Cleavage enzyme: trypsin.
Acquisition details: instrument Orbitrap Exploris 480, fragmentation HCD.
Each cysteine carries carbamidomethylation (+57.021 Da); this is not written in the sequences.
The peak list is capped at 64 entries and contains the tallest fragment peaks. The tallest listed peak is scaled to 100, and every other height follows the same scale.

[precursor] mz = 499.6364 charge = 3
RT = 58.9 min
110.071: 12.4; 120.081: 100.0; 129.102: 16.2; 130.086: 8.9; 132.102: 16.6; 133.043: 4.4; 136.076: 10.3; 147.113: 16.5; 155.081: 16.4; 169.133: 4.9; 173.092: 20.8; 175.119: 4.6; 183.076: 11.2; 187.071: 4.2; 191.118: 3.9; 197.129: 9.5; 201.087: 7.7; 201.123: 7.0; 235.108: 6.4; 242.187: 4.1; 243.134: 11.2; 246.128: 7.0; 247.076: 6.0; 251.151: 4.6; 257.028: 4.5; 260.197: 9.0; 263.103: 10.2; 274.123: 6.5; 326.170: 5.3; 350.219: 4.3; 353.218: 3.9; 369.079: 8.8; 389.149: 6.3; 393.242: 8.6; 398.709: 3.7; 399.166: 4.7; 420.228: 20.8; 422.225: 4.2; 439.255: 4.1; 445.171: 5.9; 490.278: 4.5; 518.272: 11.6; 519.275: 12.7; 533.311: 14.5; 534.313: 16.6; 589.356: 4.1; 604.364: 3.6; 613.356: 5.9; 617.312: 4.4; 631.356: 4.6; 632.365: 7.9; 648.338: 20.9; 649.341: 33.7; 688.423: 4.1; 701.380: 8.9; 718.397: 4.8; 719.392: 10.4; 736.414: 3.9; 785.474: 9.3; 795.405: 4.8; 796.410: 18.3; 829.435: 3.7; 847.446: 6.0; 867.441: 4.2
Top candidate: LKEEIVPVEIVTK
Match confidence: 90%
Other possibilities: none found
Molecular formula: C69H121N15O21 | Mass error: +0.8 ppm | Matched intensity: 13% | Backbone bonds with an ion: 6 of 12
Assignments:
147.113  y1
589.356  y5
688.423  y6
785.474  y7
393.242  y7++
242.187  b2
613.356  b5
129.102  y1-H2O
130.086  y1-NH3
353.218  b3-H2O
Likely co-fragmented peptide: EAFDICLK [z=2] - b2 201.087, y2 260.197, y3 420.228, y4 533.311, y5 648.338, y6 795.405